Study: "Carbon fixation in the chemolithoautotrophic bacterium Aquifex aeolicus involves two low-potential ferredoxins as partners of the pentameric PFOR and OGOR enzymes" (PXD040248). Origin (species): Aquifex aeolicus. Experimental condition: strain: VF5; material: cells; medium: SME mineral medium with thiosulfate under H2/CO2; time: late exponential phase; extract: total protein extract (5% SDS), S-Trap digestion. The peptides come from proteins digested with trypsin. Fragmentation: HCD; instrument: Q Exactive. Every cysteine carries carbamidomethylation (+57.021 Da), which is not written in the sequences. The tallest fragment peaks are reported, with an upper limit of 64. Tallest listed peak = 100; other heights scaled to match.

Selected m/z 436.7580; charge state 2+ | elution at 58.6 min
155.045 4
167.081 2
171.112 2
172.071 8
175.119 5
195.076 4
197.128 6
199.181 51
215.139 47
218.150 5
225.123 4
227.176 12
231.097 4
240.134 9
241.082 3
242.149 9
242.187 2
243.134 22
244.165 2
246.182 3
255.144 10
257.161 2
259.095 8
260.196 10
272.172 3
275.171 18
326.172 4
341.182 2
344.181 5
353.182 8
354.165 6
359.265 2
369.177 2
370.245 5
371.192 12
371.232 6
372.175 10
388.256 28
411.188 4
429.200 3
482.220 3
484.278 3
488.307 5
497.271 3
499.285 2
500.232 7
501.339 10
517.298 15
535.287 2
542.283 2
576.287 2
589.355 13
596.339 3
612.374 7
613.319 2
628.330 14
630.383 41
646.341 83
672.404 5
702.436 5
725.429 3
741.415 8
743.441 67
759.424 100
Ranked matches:
  LEEIQLK [0.75]
Neutral mass: 871.501 Da
Identified fragments:
260.196,y2
388.256,y3
501.339,y4
630.383,y5
759.424,y6
243.134,b2
372.175,b3
613.319,b5
242.187,y2-H2O
370.245,y3-H2O
371.232,y3-NH3
612.374,y5-H2O
741.415,y6-H2O
225.123,b2-H2O
354.165,b3-H2O
215.139,a2
344.181,a3
231.097,int(EE-CO)
241.082,int(EE-H2O)
242.149,int(IQ)
259.095,int(EE)
353.182,int(EIQ-H2O)
371.192,int(EIQ)
484.278,int(EIQL)
500.232,int(EEIQ)